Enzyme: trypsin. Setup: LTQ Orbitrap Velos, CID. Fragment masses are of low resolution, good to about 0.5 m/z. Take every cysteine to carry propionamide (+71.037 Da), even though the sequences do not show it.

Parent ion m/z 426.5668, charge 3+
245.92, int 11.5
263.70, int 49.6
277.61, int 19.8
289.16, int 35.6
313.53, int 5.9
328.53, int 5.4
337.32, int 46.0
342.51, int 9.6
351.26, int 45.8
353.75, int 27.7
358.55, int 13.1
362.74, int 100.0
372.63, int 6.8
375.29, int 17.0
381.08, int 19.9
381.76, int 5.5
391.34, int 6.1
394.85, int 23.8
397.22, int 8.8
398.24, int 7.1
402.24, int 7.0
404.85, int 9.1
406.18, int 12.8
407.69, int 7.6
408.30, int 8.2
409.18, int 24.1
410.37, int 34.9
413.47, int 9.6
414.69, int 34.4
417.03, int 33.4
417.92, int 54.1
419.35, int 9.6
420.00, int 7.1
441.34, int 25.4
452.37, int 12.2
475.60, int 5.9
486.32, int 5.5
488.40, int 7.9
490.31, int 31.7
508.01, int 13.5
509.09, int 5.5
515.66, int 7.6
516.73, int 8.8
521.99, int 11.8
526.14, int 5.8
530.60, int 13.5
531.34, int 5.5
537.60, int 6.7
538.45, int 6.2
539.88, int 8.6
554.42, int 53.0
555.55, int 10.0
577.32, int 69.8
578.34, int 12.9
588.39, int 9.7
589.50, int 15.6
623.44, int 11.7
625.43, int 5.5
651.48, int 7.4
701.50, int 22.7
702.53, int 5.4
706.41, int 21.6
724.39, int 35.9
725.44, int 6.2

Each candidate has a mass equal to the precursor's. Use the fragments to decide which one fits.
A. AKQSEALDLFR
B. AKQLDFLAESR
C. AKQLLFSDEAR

Answer: C
Matched b and y fragment ions: 3 for A, 8 for B and 19 for C.

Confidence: confident
Peak annotations: 375.29: y3, 490.31: y4, 245.92: y4^2, 577.32: y5, 289.16: y5^2, 724.39: y6, 362.74: y6^2, 419.35: y7^2, 539.88: y9^2, 441.34: b4, 554.42: b5, 701.50: b6, 351.26: b6^2, 394.85: b7^2, 452.37: b8^2, 516.73: b9^2, 508.01: b9-18^2, 555.55: b5 isotope, 578.34: y5 isotope, 702.53: b6 isotope, 725.44: y6 isotope